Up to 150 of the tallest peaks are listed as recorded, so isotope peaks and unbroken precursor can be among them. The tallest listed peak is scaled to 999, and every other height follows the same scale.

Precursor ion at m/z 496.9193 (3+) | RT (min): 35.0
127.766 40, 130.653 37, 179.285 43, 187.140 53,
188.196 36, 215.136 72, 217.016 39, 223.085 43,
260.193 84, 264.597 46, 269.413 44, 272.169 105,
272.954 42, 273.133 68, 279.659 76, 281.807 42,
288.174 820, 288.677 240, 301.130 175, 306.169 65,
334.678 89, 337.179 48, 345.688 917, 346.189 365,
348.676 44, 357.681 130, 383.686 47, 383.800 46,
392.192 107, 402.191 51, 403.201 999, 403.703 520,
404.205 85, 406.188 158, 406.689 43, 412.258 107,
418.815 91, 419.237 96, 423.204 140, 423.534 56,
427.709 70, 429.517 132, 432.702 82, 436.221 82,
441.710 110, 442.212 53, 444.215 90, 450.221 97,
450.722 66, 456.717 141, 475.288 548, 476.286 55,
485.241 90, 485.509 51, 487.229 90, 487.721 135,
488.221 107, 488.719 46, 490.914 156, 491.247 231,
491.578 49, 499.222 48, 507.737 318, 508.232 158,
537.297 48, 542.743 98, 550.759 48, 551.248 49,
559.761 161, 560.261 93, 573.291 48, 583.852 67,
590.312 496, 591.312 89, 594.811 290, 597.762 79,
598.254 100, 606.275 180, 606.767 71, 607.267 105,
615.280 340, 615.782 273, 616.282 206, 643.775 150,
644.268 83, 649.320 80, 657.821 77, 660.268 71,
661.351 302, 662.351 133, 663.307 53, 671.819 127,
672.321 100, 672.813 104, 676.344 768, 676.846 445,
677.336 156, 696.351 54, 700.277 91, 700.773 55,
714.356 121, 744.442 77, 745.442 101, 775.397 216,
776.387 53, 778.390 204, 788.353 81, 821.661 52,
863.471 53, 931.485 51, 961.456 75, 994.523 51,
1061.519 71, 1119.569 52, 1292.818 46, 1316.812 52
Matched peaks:
y12++: 676.34
y4: 475.29
y5: 590.31
y12++ iso1: 676.85
b11++: 615.28
b9++: 507.74
y6: 661.35
y11++: 594.81
b11++ iso1: 615.78
parent-NH3+++: 491.25
y7: 775.40
b11++ iso2: 616.28
b11-H2O++: 606.28
b2: 301.13
b7-NH3++: 406.19
parent-H2O+++: 490.91
y6 iso1: 662.35
b6++: 357.68
b12++: 671.82
b6: 714.36
b8-NH3++: 441.71
b11-NH3++ iso1: 607.27
b12++ iso1: 672.32
b10-NH3++: 542.74
b8++: 450.22
y8-NH3++: 444.22
y5 iso1: 591.31
y2: 260.19
y9: 961.46
b11-NH3++: 606.77
a2: 273.13
b8++ iso1: 450.72
y4 iso1: 476.29
b6-H2O: 696.35
b12-NH3++: 663.31
b8-NH3++ iso1: 442.21
b10++: 551.25
parent-NH3+++ iso1: 491.58
y5-NH3: 573.29
b9-NH3++: 499.22
b6-H2O++: 348.68
b7-NH3++ iso1: 406.69
Candidate: HYKVGENADSQIK [99%]
Formula: C64H101N19O22
Theoretical neutral mass: 1487.7369 Da
Precursor mass error: -0.5 ppm
Intensity explained: 44%
Bond coverage: 10 of 12
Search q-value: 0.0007
Source protein: Histone H1.0 (H1-0, P07305)
Location: 57-69
Taxon: Homo sapiens
Precursor neutral mass: 1487.736 Da
Order taken from the database: K3-V4, G5-E6

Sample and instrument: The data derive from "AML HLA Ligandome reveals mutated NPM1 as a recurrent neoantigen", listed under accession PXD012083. The analysed material came from Homo sapiens. Sample conditions: material: peripheral blood mononuclear cells; clinical group: acute myeloid leukemia; extract: HLA-bound peptides (immunoprecipitation). Which protease was used? None; the peptides were measured undigested. The technique used to fragment the peptides was CID.